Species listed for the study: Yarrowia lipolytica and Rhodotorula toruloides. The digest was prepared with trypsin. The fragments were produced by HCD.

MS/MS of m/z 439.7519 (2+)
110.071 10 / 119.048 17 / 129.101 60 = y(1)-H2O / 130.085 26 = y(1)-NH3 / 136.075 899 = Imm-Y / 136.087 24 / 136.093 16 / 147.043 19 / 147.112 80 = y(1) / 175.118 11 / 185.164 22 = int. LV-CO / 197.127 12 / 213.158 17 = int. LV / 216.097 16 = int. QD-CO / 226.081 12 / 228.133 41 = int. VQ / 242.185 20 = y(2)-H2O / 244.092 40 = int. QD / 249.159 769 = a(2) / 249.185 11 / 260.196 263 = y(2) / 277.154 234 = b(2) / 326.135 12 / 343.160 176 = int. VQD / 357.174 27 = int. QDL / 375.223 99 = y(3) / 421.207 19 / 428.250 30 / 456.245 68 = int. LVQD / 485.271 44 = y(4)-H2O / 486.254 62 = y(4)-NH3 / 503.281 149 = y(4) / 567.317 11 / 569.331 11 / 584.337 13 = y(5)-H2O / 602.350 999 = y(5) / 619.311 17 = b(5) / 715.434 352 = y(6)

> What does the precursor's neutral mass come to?
First m/z − 1.00728, then × 2: 877.489 Da.

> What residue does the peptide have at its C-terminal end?
Lysine, symbol K.

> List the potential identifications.
1) YLVQDLK, probability 95%
2) YLVQDIK, probability 5%
Mass alone cannot separate the I and L versions.

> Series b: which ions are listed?
b2 and b5.

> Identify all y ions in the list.
y1, y2, y3, y4, y5 and y6.